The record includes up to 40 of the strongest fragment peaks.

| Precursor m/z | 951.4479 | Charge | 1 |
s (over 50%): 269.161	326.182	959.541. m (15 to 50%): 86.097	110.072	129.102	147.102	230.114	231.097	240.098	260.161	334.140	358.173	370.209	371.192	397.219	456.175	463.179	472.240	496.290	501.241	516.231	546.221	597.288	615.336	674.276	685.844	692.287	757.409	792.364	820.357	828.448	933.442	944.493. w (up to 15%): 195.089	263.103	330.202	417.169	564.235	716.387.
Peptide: FDAETQQL (highly likely)
Modifications: none
Chemical formula: C41H62N10O16
Calculated mass: 950.4345 Da
Precursor error: +6.4 ppm
Cleavages seen: 6 of 7
Protein: MIF4G domain-containing protein (MIF4GD, A9UHW6)
Residues: 14-21
Species: Homo sapiens
Order taken from the database: F1-D2
Assignments: 260.161 (y2 +QL), 263.103 (b2 +FD), 334.140 (b3 +A), 463.179 (b4 +E), 564.235 (b5 +T), 692.287 (b6 +Q), 820.357 (b7 +Q), 370.209 (y3-H2O), 472.240 (y4-NH3), 546.221 (b5-H2O), 674.276 (b6-H2O), 933.442 (prec-H2O), 358.173 (int. TQQ), 86.097 (immonium L/I)

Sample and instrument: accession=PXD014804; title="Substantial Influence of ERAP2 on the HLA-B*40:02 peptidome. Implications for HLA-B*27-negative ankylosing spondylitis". The sample was prepared from Homo sapiens. Prep note: protease digestion skipped. Spectra were acquired by HCD fragmentation; the instrument was Q Exactive.